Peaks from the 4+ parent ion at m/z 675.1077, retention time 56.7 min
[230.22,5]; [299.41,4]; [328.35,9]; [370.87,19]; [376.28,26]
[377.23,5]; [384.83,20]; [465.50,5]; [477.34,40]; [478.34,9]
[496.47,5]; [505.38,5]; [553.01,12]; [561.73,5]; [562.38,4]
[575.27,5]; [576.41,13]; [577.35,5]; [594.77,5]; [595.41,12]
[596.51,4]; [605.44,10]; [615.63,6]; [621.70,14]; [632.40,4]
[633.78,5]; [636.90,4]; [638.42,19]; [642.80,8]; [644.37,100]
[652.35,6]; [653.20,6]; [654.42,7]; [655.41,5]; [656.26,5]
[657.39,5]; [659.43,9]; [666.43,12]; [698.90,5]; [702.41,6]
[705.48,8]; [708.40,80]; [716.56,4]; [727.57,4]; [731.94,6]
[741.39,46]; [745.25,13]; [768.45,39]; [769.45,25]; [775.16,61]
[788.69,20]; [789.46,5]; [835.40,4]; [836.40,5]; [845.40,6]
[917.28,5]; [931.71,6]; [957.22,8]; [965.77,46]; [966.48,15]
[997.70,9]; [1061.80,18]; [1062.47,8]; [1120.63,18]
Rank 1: (tmt)-SHSGGIPGSLSGGISHNSMEVTK(tmt)
How sure: near certain
Other candidates: none
Modifications: a TMT 6/10/11-plex tag on the N-terminus and a TMT 6/10/11-plex tag on K23
Precursor error: +2.2 ppm
Matched intensity: 69%
Bond coverage: 12 of 22
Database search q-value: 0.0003
Order taken from the database: S1-G5, G8-S9, G13-S18
Ion assignments: y1 +K(tmt) at 376.28; y2 +T at 477.34; y3 +V at 576.41; y4 +E at 705.48; y11^2 at 716.56; y12^2 +G at 745.25; y13^2 +S at 788.69; y16^2 +GSL at 917.28; y17^2 +P at 965.77; y17^3 at 644.37; b5^2 at 328.35; b6 +I at 768.45; b6^2 at 384.83; b9^2 +PGS at 505.38; b11^2 +LS at 605.44; b12^2 +G at 633.78; b18^2 at 931.71; b18^3 at 621.70; b20^2 +ME at 1061.80; b20^3 at 708.40; b21^3 +V at 741.39; b22^3 +T at 775.16; y1+i at 377.23; y2+i at 478.34; y3+i at 577.35; b6+i at 769.45

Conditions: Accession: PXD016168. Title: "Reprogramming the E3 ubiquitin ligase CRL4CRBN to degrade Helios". Taxonomy: Homo sapiens. Experimental condition: run type: fraction series; strain: Jurkat; material: cells; health: T-cell acute lymphoblastic leukemia cell line; time: 4 hours; tmt channels: vehicle (DMSO) x3, ALV1 1 µM, ALV2 1 µM; fraction: 3. The proteins were cleaved with trypsin. The instrument in this experiment was Orbitrap Fusion Lumos; ions were fragmented by CID. Fragment tolerance: 0.5 m/z.